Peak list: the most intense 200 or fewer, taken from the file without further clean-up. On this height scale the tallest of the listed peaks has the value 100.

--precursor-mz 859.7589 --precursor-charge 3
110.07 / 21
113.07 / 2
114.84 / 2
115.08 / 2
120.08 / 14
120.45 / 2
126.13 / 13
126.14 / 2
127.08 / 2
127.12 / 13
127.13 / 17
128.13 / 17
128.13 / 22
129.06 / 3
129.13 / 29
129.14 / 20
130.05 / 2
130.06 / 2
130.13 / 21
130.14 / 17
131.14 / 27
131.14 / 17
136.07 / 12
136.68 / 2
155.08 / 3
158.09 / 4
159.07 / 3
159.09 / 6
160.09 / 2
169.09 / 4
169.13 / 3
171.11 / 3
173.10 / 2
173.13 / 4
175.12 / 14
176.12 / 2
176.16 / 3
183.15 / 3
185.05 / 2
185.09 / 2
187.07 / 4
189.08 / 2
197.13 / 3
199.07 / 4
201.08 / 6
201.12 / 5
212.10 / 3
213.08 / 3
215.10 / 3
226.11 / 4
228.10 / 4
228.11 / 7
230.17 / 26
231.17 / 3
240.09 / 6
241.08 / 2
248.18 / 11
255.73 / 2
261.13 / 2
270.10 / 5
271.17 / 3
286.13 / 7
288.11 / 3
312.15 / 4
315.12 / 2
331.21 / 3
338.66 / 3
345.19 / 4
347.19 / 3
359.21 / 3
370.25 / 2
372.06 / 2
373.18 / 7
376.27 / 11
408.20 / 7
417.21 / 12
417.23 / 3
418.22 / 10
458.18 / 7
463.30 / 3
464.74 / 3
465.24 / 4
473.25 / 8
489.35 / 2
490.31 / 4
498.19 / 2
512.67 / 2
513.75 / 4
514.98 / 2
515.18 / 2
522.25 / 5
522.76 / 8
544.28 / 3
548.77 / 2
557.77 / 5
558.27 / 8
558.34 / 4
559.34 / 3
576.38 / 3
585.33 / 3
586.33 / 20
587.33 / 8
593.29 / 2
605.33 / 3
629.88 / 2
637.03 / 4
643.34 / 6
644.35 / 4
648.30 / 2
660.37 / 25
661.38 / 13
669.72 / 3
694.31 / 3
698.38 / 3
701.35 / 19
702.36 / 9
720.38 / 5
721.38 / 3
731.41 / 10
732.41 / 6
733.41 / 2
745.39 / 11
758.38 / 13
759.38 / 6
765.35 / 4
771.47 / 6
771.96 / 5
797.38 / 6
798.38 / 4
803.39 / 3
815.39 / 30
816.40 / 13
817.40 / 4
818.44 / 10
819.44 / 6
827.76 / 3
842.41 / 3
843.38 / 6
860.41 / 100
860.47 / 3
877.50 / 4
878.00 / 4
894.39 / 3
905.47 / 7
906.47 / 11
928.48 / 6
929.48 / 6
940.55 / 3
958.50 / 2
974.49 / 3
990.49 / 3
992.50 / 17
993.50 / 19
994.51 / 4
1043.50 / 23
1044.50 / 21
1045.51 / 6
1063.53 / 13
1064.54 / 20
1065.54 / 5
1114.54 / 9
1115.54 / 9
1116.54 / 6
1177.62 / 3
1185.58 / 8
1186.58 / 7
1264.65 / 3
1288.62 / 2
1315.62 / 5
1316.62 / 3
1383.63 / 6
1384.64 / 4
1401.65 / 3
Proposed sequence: (tmt)-ENLDGGLDAAESLASSSAPAGFIR
Posterior probability: 0.99
Mods: a TMT 6/10/11-plex tag on the N-terminus; Chemical formula: C107[13C]4H178N29[15N]O40; Calculated mass: 2576.2921 Da; Mass error: -14.4 ppm; Intensity explained: 57%; Cleavages seen: 18 of 23
Peaks accounted for:
ion	m/z
Imm-F	120.08
reporter ion	126.13
reporter ion	126.14
reporter ion	127.12
reporter ion	127.13
reporter ion	128.13
reporter ion	128.13
reporter ion	129.13
reporter ion	129.14
reporter ion	130.13
reporter ion	130.14
reporter ion	131.14
reporter ion	131.14
y1-NH3	158.09
y1	175.12
y1 M+1	176.12
PAG internal	226.11
intact tag	230.17
intact tag M+1	231.17
AES-H2O internal	270.10
y2-NH3	271.17
LDG internal	286.13
AES internal	288.11
a1	331.21
b1	359.21
PAGF internal	373.18
b2	473.25
a3	558.34
b3	586.33
b3 M+1	587.33
y6-NH3	643.34
y6-NH3 M+1	644.35
y6	660.37
y6 M+1	661.38
b4	701.35
b4 M+1	702.36
y7	731.41
y7 M+1	732.41
y7 M+2	733.41
b5	758.38
b5 M+1	759.38
b6-H2O	797.38
b6-H2O M+1	798.38
b6	815.39
b6 M+1	816.40
b6 M+2	817.40
y8	818.44
y8 M+1	819.44
y9	905.47
b7	928.48
b7 M+1	929.48
y10-H2O	974.49
y10	992.50
y10 M+1	993.50
y10 M+2	994.51
b8	1043.50
b8 M+1	1044.50
b8 M+2	1045.51
y11	1063.53
b9	1114.54
b9 M+1	1115.54
b9 M+2	1116.54
b10	1185.58
b10 M+1	1186.58
b12-H2O	1383.63
b12-H2O M+1	1384.64
b12	1401.65

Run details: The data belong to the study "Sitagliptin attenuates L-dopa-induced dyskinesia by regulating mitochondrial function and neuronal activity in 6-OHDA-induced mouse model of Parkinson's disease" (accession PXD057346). The sample was prepared from Mus musculus. Sample details: run type: fraction series; material: striatum; mixed conditions: vehicle + L-dopa and sitagliptin + L-dopa; fraction: fraction 11. Enzyme: trypsin. Fragment spectra were generated by HCD and measured on Orbitrap Exploris 240.